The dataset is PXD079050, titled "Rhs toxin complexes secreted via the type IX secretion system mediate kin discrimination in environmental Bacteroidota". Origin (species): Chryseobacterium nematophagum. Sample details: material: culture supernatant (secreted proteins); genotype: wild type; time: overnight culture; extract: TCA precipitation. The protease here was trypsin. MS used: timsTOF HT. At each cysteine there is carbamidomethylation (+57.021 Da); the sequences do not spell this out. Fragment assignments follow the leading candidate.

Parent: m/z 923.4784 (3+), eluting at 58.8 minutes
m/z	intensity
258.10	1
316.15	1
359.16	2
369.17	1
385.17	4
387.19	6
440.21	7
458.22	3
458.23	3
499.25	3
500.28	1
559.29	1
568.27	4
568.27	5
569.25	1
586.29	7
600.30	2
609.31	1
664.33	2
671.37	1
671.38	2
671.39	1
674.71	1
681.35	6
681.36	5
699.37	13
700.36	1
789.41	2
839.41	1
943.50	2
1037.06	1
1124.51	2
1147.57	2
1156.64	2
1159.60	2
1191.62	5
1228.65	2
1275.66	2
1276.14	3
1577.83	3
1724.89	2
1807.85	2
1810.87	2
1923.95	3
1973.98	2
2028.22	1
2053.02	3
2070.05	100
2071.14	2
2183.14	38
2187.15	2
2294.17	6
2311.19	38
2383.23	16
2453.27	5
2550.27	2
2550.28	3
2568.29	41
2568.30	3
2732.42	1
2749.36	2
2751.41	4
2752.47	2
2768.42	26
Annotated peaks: y14 = 1577.83, y14^2+ = 789.41, y15 +F = 1724.89, y18 +PFT = 2070.05, y19 +L = 2183.14, y20 +Q = 2311.19, y22 +AA = 2453.27, y23 +D = 2568.29, b3 +TVD = 316.15, b4 +A = 387.19, b5 +A = 458.23, b6 +Q = 586.29, b7 +L = 699.37, b9 +PF = 943.50, b11 +TF = 1191.62, y18-17 = 2053.02, y20-17 = 2294.17, y20-17^2+ = 1147.57, y23-18 = 2550.28, y23-18^2+ = 1275.66, y23-17^2+ = 1276.14, b4-18 = 369.17, b5-18 = 440.21, b6-18 = 568.27, b6-17 = 569.25, b7-18 = 681.36, a7 = 671.38, precursor = 2768.42
What it could be:
  TVDAAQLPFTFGEEFTKDNQGLVLK (high)
Chemical formula: C126H194N30O40
Monoisotopic mass: 2767.4069 Da
Error: +2.3 ppm
Matched intensity: 79%
Cleavages seen: 9 of 24